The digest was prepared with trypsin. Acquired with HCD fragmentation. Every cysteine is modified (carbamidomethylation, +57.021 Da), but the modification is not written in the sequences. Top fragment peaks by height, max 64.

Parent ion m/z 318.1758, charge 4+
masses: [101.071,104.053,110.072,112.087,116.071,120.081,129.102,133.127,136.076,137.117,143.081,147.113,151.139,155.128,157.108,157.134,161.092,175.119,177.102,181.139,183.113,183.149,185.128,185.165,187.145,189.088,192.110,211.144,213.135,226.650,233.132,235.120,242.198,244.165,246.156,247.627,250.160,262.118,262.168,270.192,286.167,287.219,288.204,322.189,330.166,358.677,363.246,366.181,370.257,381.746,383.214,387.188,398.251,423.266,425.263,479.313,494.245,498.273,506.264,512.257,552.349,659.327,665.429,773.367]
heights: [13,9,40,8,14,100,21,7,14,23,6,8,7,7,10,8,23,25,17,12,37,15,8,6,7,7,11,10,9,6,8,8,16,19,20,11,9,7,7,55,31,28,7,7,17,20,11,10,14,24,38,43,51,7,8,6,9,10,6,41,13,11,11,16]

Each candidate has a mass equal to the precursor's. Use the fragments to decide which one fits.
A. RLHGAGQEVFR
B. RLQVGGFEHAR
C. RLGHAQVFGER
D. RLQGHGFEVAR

B, namely RLQVGGFEHAR. Compare the matched b and y ions: 3 for A, 12 for B, 2 for C and 4 for D.

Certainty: 0.99
Fragment ions: 120.081: imm(F), 270.192: b2, 398.251: b3, 387.188: y7++, 512.257: y4, 110.072: imm(H), 383.214: y3, 175.119: y1, 358.677: y6++, 246.156: y2, 330.166: y5++, 242.198: a2, 773.367: y7, 370.257: a3, 101.071: imm(Q), 247.627: y4-H2O++, 659.327: y5, 192.110: y3++, 157.108: y1-H2O, 494.245: y4-H2O, 112.087: imm(R-NH3), 262.118: internal-GGF, 479.313: b4-H2O